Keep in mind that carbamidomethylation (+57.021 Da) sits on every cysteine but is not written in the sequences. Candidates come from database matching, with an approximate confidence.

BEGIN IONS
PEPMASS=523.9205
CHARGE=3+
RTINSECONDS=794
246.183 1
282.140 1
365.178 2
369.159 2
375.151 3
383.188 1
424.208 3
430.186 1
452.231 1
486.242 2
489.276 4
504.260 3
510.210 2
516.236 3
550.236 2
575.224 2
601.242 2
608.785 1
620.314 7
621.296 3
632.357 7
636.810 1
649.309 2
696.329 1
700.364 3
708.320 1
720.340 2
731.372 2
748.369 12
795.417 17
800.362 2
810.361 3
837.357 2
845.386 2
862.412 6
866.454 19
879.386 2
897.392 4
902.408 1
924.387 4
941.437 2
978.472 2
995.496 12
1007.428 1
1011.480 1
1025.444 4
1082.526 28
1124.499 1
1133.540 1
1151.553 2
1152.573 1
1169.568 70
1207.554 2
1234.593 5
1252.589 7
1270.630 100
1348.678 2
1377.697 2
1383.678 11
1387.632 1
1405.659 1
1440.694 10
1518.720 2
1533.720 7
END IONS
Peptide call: EGITSSEAYKEEVK (very high)
PTMs: none
Molecular formula: C67H108N16O27
Monoisotopic mass: 1568.7570 Da
Error: -11.0 ppm
Explained intensity: 71%
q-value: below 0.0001
Source protein: PH domain-containing protein (PDIGIT_LOCUS1095, A0A9W4U303)
Protein positions: 210-223
Precursor neutral mass: 1568.740 Da
Order not shown by the fragments: V13-K14
Ions assigned: 246.183: y(2), 282.140: b(3)-H2O, 383.188: b(4)-H2O, 424.208: y(11)^3, 486.242: y(4)-H2O, 504.260: y(4), 632.357: y(5), 795.417: y(6), 866.454: y(7), 978.472: y(8)-NH3, 995.496: y(8), 1082.526: y(9), 1151.553: y(10)-H2O, 1169.568: y(10), 1252.589: y(11)-H2O, 1270.630: y(11), 1383.678: y(12), 1405.659: b(13)-H2O, 1440.694: y(13)
Probably co-isolated: WNQMTVNR (2+), giving 489.276: y(4), 620.314: y(5), 748.369: y(6), 862.412: y(7)

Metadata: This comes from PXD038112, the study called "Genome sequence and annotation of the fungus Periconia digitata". The analysed material came from Periconia digitata. Sample details: strain: Y3 (CNCM I-4278); material: mycelium. The digest was prepared with trypsin. Instrument = timsTOF Pro.